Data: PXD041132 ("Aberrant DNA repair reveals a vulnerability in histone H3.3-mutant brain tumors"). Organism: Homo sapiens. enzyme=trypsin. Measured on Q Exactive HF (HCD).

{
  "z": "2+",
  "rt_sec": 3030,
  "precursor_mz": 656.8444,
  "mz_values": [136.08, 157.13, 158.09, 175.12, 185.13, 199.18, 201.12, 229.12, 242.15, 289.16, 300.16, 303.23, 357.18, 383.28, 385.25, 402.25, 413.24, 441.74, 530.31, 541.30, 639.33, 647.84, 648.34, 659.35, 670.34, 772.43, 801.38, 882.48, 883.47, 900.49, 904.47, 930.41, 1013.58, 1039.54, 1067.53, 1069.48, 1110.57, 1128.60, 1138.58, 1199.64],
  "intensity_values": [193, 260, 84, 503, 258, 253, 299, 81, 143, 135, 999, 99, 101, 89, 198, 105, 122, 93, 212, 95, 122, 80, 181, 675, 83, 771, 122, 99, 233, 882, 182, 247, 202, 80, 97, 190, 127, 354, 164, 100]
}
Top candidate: LIREMFNYAR, secure
PTMs: none
Mass error: -1.2 ppm
Matched intensity: 37%
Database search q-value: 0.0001
Source protein: 26S proteasome regulatory subunit 10B (PSMC6, P62333)
Observed mass: 1311.674 Da
Residues the ladder does not order: L1-R3, F6-N7
Ions assigned: {"b6-H2O": 772.43, "y1": 175.12, "a2": 199.18, "y7": 930.41, "immonium Y": 136.08, "y8-NH3": 1069.48, "b7": 904.47, "precursor-NH3^2+": 648.34, "b9": 1138.58, "a9": 1110.57, "y6": 801.38, "b8": 1067.53, "b3": 383.28, "y1-NH3": 158.09, "y5": 670.34, "precursor-H2O^2+": 647.84, "a8": 1039.54}